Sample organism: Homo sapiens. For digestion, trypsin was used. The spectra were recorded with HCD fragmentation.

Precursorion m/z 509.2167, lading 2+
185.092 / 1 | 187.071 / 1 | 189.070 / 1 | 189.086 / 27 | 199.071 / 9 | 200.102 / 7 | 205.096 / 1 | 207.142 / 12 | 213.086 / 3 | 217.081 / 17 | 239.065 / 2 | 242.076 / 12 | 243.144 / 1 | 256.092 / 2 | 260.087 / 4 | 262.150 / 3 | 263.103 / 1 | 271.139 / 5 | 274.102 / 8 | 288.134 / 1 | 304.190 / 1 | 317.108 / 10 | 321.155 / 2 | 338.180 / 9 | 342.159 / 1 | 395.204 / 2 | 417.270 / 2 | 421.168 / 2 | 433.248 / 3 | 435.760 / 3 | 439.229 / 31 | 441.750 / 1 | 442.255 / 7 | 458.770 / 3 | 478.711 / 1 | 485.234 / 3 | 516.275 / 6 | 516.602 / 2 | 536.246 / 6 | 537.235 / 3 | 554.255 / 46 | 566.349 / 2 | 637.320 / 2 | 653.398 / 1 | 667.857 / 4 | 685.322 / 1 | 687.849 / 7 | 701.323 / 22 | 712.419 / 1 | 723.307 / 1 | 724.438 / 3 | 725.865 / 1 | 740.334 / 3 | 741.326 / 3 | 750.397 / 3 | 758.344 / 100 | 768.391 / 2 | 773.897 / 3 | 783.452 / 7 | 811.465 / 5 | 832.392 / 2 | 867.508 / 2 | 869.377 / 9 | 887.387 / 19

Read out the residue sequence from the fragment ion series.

The precursor at m/z 509.2167 with charge 2+ has a neutral mass of 1016.419 Da.

The y ions, taken from the C-terminus, build up from water plus a proton (19.018):
y2 338.180: +319.162 = possibly R + Y (order not shown)
y3 439.229: +101.049 = T
y4 554.255: +115.026 = D
y5 701.323: +147.068 = F
y6 758.344: +57.021 = G
y7 887.387: +129.043 = E
How far from the last y ion to MH+? 130.04 = S with the terminal +43.01

b ions in order from the N-terminus, measured from a proton (1.007):
b2 260.087: +259.080 = possibly C(+57.02) + V, or M + Q (order not shown)
b3 317.108: +57.021 = G

These steps get as far as [Carbamyl]-SEGFDT<319.162>, leaving the gaps open.

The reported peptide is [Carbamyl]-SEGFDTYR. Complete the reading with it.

YR accounts for the 319.162 gap (calc. 319.164).
Calculated mass 1016.420 Da; observed 1016.419 Da.

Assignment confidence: high
Peak labels:
187.071: int(EG)
189.086: int(DT-CO)
199.071: int(DT-H2O)
205.096: int(GF)
217.081: int(DT)
242.076: b2-H2O
260.087: b2
263.103: int(FD)
317.108: b3
321.155: y2-NH3
338.180: y2
342.159: y5-H2O++
421.168: int(GFDT)
439.229: y3
536.246: y4-H2O
554.255: y4
701.323: y5
740.334: y6-H2O
758.344: y6
869.377: y7-H2O
887.387: y7